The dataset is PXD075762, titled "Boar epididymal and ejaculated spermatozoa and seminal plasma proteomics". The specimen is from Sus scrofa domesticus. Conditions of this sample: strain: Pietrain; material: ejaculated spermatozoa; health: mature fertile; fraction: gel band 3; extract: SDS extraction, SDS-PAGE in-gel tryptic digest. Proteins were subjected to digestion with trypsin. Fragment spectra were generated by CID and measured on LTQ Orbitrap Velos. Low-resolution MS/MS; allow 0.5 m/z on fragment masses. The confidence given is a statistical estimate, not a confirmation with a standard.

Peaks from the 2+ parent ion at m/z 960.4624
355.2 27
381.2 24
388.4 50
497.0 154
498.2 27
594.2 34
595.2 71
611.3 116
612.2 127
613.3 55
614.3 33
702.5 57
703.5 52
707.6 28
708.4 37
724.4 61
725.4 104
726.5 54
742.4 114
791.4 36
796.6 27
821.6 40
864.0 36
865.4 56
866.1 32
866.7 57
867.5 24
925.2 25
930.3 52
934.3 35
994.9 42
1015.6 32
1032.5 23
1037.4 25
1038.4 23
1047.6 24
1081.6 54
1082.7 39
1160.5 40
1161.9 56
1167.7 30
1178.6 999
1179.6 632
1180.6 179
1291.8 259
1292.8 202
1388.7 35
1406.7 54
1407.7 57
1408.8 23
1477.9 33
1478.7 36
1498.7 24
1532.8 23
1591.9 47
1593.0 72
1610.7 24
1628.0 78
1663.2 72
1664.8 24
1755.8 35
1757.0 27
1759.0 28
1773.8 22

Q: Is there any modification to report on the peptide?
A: No.

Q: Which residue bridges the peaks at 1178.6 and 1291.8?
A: Gap of 113.2 observed, consistent with residue mass 113.1 for leucine or isoleucine (L/I).

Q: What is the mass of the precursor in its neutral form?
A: With 1.00728 as the proton mass, (m/z − 1.00728) × 2 = 1918.910 Da.

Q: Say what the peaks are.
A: 388.4 -> y3, 497.0 -> b5-NH3, 498.2 -> b5-NH3 M+1, 611.3 -> b6-H2O, 612.2 -> b6-NH3, 613.3 -> b6-NH3 M+1, 702.5 -> y5, 724.4 -> b7-H2O, 725.4 -> b7-NH3, 726.5 -> b7-NH3 M+1, 742.4 -> b7, 796.6 -> y13++, 865.4 -> y6, 1037.4 -> b10-H2O, 1081.6 -> y8, 1082.7 -> y8 M+1, 1160.5 -> y9-H2O, 1178.6 -> y9, 1179.6 -> y9 M+1, 1291.8 -> y10, 1292.8 -> y10 M+1, 1388.7 -> y11-H2O, 1406.7 -> y11, 1407.7 -> y11 M+1, 1477.9 -> y12, 1478.7 -> y12 M+1, 1532.8 -> b13, 1591.9 -> y13, 1755.8 -> b15-H2O

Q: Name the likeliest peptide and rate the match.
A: QEANADLPSEYWQIQK
Est. probability: 99%

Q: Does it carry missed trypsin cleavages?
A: No missed cleavages.

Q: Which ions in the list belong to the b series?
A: b7 and b13.

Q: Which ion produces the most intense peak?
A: At m/z 1178.6 the ion is y9, which denotes the last 9 residues (PSEYWQIQK), charge 1+.

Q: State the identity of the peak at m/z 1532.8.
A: The signal at m/z 1532.8 corresponds to b13, namely the first 13 residues (QEANADLPSEYWQ), charge 1+.